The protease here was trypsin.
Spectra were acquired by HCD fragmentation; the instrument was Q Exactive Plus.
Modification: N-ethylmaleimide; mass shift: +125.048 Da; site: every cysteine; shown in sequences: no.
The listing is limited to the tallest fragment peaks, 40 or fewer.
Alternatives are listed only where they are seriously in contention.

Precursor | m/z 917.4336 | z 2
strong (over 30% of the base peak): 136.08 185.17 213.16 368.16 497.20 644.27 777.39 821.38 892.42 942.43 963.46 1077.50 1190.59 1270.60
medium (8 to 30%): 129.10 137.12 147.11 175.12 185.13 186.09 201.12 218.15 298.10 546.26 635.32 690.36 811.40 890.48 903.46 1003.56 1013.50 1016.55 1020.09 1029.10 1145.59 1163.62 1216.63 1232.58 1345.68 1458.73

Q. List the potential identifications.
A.
1) (-17.03)-QAGQEFLNAAGEAAM(+15.99)GAAK (prob. 90%)

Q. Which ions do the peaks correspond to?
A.
147.11  y1
218.15  y2
635.32  y7
821.38  y9
892.42  y10
963.46  y11
1077.50  y12
1190.59  y13
368.16  b4
497.20  b5
644.27  b6
942.43  b9
129.10  y1-H2O
201.12  y2-NH3
1013.50  y12-CH4SO
186.09  int GQ

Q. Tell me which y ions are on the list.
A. y1, y2, y7, y9, y10, y11, y12 and y13.

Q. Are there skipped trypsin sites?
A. None present.